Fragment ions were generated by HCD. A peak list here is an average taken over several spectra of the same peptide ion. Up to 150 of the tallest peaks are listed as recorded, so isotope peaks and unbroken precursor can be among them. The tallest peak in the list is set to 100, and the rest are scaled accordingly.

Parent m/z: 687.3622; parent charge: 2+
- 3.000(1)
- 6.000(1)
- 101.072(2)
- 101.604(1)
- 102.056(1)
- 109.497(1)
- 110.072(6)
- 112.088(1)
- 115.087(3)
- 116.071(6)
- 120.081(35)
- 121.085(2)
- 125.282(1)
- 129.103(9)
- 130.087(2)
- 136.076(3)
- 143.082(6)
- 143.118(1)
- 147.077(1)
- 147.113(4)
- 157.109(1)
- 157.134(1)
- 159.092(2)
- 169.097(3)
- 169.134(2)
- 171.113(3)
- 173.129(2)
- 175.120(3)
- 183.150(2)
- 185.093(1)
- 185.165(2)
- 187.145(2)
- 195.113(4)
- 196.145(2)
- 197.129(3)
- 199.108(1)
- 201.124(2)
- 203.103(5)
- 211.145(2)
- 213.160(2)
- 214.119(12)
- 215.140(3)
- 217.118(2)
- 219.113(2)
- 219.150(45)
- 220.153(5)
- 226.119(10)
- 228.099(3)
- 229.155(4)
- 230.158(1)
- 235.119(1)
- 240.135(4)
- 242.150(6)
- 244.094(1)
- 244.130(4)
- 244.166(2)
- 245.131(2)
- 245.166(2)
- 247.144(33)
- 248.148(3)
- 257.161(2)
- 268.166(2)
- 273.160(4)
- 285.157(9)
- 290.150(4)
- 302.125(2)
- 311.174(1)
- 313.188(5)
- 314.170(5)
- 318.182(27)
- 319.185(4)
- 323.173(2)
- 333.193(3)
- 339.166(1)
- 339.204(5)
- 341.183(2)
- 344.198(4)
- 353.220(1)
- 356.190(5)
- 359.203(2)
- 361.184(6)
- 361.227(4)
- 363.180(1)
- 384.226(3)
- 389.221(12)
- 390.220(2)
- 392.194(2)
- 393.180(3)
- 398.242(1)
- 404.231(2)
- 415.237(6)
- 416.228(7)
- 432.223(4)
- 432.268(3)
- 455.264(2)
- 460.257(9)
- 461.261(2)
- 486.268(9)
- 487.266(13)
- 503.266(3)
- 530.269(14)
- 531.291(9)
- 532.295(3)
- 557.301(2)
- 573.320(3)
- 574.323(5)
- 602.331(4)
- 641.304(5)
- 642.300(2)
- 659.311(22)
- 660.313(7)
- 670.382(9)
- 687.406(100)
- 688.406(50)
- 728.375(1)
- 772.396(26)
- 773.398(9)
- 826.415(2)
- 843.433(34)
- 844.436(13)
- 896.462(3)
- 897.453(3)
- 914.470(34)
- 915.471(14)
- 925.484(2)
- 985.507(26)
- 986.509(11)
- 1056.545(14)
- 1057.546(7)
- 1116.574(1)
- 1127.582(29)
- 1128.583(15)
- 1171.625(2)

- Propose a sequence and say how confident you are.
  1. FVAAAAAIENGRSP [0.99]

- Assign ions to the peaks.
  * 102.056 = Imm-E
* 112.088 = Imm-R-NH3
* 115.087 = int(AA-CO)
* 116.071 = y1
* 120.081 = Imm-F
* 121.085 = Imm-F M+1
* 143.082 = int(AA)
* 143.118 = int(VA-CO)
* 171.113 = int(VA)
* 185.093 = y2-H2O
* 203.103 = y2
* 214.119 = int(AAA)
* 219.150 = a2
* 220.153 = a2 M+1
* 242.150 = int(VAA)
* 244.094 = int(EN)
* 247.144 = b2
* 248.148 = b2 M+1
* 285.157 = int(AAAA)
* 313.188 = int(VAAA)
* 314.170 = int(AIE)
* 318.182 = b3
* 319.185 = b3 M+1
* 359.203 = y3
* 361.227 = a4
* 389.221 = b4
* 390.220 = b4 M+1
* 416.228 = y4
* 432.268 = a5
* 460.257 = b5
* 461.261 = b5 M+1
* 530.269 = y5
* 531.291 = b6
* 532.295 = b6 M+1
* 602.331 = b7
* 641.304 = y6-H2O
* 642.300 = y6-H2O M+1
* 659.311 = y6
* 660.313 = y6 M+1
* 772.396 = y7
* 773.398 = y7 M+1
* 843.433 = y8
* 844.436 = y8 M+1
* 896.462 = y9-H2O
* 914.470 = y9
* 915.471 = y9 M+1
* 985.507 = y10
* 986.509 = y10 M+1
* 1056.545 = y11
* 1057.546 = y11 M+1
* 1127.582 = y12
* 1128.583 = y12 M+1
* 1171.625 = b12

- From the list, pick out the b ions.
  b2, b3, b4, b5, b6, b7 and b12.

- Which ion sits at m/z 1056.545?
  It is y11 at m/z 1056.545: the last 11 residues (AAAAIENGRSP), charge 1+.

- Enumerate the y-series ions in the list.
  y1, y2, y3, y4, y5, y6, y7, y8, y9, y10, y11 and y12.